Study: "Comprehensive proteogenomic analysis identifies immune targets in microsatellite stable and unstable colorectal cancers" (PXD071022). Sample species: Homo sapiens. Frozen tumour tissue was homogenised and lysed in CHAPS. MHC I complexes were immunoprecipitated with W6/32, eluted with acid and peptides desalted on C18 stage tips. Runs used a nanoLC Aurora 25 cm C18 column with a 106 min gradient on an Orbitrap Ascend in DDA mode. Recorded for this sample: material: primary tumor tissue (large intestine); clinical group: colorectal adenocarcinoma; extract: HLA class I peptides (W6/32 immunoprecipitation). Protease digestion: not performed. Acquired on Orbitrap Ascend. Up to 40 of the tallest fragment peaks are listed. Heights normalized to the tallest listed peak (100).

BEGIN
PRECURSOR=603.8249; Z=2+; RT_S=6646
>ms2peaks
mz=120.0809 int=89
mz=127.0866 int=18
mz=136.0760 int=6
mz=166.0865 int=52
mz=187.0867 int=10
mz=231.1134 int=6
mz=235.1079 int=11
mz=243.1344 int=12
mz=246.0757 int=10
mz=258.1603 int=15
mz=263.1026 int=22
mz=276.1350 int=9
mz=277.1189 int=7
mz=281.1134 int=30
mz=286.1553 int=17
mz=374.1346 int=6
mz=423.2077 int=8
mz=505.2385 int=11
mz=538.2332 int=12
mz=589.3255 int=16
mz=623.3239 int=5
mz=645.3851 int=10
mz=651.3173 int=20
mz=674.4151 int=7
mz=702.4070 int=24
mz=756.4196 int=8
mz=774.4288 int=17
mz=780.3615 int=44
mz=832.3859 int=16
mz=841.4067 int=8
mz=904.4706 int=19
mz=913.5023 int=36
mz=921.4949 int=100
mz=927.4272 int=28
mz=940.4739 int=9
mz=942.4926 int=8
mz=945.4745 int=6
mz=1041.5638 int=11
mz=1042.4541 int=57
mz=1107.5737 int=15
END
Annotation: 166.0865: y1 +F, 505.2385: y4 +PNQ, 774.4288: y6 +RI, 921.4949: y7 +F, 1107.5737: y8 +W, 286.1553: b2 +VW, 589.3255: b4 +FR, 702.4070: b5 +I, 913.5023: b7 +PN, 1041.5638: b8 +Q, 276.1350: y2-H2O, 277.1189: y2-NH3, 904.4706: y7-NH3, 258.1603: a2, 674.4151: a5, 120.0809: imm(F)
Likeliest peptide: VWFRIPNQF
Reliability: 99%
Alternative assignments: none in contention
Monoisotopic mass: 1205.6346 Da | Bonds covered: 7 of 8 | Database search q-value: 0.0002
Likely co-fragmented peptide: KYMDIEFDF/2 at m/z 604.27, with 281.1134: y2, 423.2077: b3, 538.2332: b4, 651.3173: b5, 780.3615: b6, 927.4272: b7, 1042.4541: b8